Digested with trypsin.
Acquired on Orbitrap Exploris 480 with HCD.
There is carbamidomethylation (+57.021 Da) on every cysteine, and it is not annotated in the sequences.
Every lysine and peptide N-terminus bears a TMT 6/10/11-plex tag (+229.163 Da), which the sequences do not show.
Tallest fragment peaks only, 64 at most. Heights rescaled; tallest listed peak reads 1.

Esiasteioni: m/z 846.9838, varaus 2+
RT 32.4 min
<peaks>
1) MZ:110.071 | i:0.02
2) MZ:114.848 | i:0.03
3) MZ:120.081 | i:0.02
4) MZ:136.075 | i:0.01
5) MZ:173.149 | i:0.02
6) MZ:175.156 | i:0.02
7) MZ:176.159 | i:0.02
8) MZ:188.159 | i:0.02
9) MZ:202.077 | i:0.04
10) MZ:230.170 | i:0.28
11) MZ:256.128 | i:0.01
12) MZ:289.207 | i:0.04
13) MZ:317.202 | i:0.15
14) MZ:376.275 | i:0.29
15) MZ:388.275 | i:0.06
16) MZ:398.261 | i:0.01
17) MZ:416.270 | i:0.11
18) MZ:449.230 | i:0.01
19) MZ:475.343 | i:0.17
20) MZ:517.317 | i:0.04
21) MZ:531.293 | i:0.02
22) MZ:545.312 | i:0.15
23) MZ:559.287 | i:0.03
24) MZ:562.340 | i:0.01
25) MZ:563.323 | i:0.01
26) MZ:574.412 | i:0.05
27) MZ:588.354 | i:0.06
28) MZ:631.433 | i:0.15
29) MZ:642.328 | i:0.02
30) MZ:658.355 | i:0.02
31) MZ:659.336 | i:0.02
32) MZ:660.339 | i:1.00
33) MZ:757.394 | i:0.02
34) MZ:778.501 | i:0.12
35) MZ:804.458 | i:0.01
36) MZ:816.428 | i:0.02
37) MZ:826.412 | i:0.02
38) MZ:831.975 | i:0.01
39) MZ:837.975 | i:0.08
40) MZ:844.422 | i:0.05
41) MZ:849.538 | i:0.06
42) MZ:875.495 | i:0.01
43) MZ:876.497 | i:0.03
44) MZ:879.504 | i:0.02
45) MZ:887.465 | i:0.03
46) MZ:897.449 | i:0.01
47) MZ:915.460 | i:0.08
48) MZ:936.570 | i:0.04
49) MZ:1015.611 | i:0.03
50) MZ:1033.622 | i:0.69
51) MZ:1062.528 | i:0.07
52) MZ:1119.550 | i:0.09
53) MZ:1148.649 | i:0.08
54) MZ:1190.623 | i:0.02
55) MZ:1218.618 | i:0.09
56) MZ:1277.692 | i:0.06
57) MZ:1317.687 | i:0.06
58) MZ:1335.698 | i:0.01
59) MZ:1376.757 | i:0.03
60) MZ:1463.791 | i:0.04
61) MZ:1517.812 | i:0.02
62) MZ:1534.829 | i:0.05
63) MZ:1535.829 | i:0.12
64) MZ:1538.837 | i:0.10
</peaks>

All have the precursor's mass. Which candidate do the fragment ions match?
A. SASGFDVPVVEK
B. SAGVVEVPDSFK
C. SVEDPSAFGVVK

The peptide is SVEDPSAFGVVK (C). Tally of matched b and y ions: 4 for A, 4 for B and 23 for C.

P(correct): 99%
Peak annotations:
120.08	Imm-F
230.17	whole tag
256.13	int. PSA
289.21	a1
317.20	b1
376.28	y1
388.28	a2
398.26	b2-H2O
416.27	b2
475.34	y2
517.32	y8^2+
545.31	b3
559.29	int. PSAFGV
574.41	y3
631.43	y4
642.33	b4-H2O
660.34	b4
757.39	b5
778.50	y5
816.43	a6
826.41	b6-H2O
837.98	p-H2O^2+
844.42	b6
849.54	y6
887.47	a7
897.45	b7-H2O
915.46	b7
936.57	y7
1015.61	y8-H2O
1033.62	y8
1062.53	b8
1119.55	b9
1148.65	y9
1190.62	a10
1218.62	b10
1277.69	y10
1317.69	b11
1376.76	y11